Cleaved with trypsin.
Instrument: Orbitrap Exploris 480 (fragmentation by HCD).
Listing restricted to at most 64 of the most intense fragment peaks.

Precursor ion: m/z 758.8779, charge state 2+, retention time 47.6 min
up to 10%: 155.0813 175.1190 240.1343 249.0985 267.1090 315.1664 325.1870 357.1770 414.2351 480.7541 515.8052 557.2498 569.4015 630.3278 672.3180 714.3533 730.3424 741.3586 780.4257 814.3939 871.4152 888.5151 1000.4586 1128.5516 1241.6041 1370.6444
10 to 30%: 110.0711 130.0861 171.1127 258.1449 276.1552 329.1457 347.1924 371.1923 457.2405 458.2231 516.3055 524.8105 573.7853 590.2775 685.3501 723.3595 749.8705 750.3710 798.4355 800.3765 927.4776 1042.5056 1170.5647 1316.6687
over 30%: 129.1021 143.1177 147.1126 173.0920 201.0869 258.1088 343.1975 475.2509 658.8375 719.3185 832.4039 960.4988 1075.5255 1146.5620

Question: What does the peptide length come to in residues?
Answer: 14 residues long.

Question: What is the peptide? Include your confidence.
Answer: AEGIADKLEDQAEK
Certainty: 0.99

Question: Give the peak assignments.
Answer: 129.10 = y1-H2O+ | 130.09 = y1-NH3+ | 143.12 = GI-CO internal | 147.11 = y1+ | 171.11 = GI internal | 173.09 = a2+ | 201.09 = b2+ | 258.11 = b3+ | 258.14 = y2-H2O+ | 276.16 = y2+ | 315.17 = ADK internal | 329.15 = QAE internal | 343.20 = a4+ | 347.19 = y3+ | 357.18 = GIAD internal | 371.19 = b4+ | 457.24 = y4-H2O+ | 458.22 = y4-NH3+ | 475.25 = y4+ | 480.75 = y8++ | 573.79 = y10++ | 590.28 = y5+ | 630.33 = y11++ | 658.84 = y12++ | 685.35 = b7+ | 714.35 = y13-H2O++ | 719.32 = y6+ | 723.36 = y13++ | 749.87 = parent-H2O++ | 750.37 = parent-NH3++ | 780.43 = b8-H2O+ | 798.44 = b8+ | 814.39 = y7-H2O+ | 832.40 = y7+ | 927.48 = b9+ | 960.50 = y8+ | 1042.51 = b10+ | 1075.53 = y9+ | 1128.55 = y10-H2O+ | 1146.56 = y10+ | 1170.56 = b11+ | 1241.60 = b12+ | 1316.67 = y12+ | 1370.64 = b13+

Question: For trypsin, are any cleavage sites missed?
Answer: Yes: after K7 (1 in all).

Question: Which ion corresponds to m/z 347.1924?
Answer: Ion y3+ is the peak at m/z 347.1924: the last 3 residues (AEK), charge 1+.

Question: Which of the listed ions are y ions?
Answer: y1, y2, y3, y4, y5, y6, y7, y8, y9, y10, y11, y12 and y13.